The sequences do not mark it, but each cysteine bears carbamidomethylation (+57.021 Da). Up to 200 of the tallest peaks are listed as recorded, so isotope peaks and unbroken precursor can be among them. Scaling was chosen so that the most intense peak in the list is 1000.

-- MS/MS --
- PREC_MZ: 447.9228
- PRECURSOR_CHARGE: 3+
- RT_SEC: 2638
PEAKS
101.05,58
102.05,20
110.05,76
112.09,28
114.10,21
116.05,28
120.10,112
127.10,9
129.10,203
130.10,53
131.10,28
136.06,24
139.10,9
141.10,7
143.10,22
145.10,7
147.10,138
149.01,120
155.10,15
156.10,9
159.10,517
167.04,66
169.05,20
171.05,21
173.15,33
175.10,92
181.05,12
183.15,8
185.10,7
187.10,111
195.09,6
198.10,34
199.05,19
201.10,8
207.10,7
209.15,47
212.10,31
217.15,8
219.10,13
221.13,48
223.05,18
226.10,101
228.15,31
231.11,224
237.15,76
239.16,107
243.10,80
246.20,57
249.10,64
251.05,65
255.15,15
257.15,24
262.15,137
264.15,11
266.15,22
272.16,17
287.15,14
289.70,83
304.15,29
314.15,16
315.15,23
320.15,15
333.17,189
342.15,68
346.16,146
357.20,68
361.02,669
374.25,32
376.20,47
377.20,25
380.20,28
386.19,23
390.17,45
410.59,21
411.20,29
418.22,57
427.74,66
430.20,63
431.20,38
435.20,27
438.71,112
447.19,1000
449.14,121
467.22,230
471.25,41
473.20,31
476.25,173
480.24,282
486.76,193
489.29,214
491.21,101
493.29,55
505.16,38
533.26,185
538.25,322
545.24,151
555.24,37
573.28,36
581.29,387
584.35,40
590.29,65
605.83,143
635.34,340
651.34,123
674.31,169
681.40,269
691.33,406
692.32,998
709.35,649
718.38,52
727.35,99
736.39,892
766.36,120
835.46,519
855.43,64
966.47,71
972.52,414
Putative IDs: {"IQKHVTFNQVK": 0.95}
Chemical formula: C61H100N18O16 | Theoretical neutral mass: 1340.7565 Da | Explained intensity: 22% | Cleavages seen: 5 of 10 | Protein: Tryptophan--tRNA ligase, cytoplasmic (WARS1, P23381) | Location: 254-264 | Organism: Homo sapiens | Measured neutral mass: 1340.747 Da
Fragment matches: y6 736.39, y7 835.46, y8 972.52, y5 635.34, b4-H2O 489.29, y8^2 486.76, b8-NH3^2 476.25, y10-H2O^2 605.83, b7^2 427.74, y6-H2O 718.38, int. FNQ 390.17, y4-NH3 471.25

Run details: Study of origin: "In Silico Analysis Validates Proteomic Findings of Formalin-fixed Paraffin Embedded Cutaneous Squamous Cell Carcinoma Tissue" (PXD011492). Sample from Homo sapiens. The peptides come from proteins digested with trypsin. Which instrument? LTQ Orbitrap.